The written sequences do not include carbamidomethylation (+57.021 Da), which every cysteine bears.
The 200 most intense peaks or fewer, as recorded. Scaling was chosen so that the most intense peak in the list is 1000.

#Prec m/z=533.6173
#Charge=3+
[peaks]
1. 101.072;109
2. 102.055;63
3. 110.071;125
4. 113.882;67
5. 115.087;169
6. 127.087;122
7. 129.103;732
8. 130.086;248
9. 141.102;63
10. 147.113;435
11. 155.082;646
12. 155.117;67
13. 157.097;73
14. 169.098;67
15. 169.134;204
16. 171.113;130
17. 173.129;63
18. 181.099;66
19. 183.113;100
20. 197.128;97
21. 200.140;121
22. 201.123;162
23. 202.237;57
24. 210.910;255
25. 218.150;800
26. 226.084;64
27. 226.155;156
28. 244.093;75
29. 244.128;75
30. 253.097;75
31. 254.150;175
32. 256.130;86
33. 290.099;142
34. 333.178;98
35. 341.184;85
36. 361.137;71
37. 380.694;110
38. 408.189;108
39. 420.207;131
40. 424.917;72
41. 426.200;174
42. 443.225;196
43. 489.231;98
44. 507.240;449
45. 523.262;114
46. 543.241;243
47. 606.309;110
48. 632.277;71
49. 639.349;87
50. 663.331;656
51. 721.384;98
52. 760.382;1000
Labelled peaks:
m/z 147.113: y1
m/z 218.150: y2
m/z 333.178: y3
m/z 420.207: y4
m/z 507.240: y5
m/z 606.309: y6
m/z 663.331: y7
m/z 760.382: y8
m/z 380.694: y8++
m/z 244.093: b2
m/z 443.225: b4
m/z 639.349: b6
m/z 129.103: y1-H2O
m/z 130.086: y1-NH3
m/z 200.140: y2-H2O
m/z 201.123: y2-NH3
m/z 489.231: y5-H2O
m/z 226.084: b2-H2O
m/z 426.200: b4-NH3
m/z 721.384: b7-NH3
m/z 101.072: a1
m/z 127.087: internal PG-CO
m/z 141.102: internal AP-CO
m/z 155.082: internal PG
m/z 157.097: internal GV
m/z 169.098: internal AP
m/z 169.134: internal PV-CO
m/z 197.128: internal PV
m/z 244.128: internal DK
m/z 254.150: internal PGV
m/z 256.130: internal TPG
m/z 290.099: internal SSD
m/z 341.184: internal PGVS
m/z 361.137: internal SSDA
m/z 543.241: internal PGVSSD
Top candidate: QDKAPVVTPGVSSDAK
Assignment confidence: firm
Elemental formula: C68H115N19O25
Monoisotopic mass: 1597.8312 Da
Error: -0.7 ppm
Matched intensity: 82%
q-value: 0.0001
Source protein: Uncharacterized protein (H16_A1984, Q0KA86)
Residues: 43-58
Precursor neutral mass: 1597.830 Da

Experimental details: The sample is from Cupriavidus necator H16. Protease: trypsin. Instrument used: Q Exactive HF. Where isotope peaks gave a fragment's charge, it was converted to its singly charged m/z.